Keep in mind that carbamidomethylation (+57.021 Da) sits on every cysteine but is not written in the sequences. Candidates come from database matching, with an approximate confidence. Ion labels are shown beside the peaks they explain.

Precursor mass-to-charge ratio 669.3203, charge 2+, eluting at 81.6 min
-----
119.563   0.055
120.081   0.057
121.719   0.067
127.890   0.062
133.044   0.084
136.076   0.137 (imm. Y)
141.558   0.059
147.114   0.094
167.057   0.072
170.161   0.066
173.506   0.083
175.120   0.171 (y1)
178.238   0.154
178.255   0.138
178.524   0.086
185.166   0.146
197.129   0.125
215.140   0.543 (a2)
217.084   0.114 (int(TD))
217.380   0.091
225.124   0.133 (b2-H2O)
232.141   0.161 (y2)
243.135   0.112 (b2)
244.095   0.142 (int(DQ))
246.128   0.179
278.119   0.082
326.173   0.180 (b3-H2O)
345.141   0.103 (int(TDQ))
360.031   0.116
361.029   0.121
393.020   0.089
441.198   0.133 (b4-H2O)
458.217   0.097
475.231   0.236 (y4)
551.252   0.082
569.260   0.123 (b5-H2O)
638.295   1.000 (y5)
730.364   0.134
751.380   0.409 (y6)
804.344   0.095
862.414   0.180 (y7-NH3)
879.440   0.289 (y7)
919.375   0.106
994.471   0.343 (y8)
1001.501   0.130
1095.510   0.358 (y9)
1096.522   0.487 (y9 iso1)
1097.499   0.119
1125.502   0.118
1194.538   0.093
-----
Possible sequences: {"ELTDQIYNEGR": "99%"}
Modifications: none
Theoretical neutral mass: 1336.6259 Da
Precursor mass error: +0.1 ppm
Backbone bonds with an ion: 8 of 10
Species: Caenorhabditis elegans
Measured neutral mass: 1336.626 Da

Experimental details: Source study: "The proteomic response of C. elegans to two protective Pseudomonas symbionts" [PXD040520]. This sample is of Caenorhabditis elegans origin. Experimental condition: material: whole body; genotype: wild type; treatment: Pseudomonas lurida MYb11; time: 12 h post L4 (young adult); medium: peptone-free medium plates. Proteolysis was carried out with trypsin. Instrument used: Orbitrap Fusion Lumos. Fragmentation used: HCD.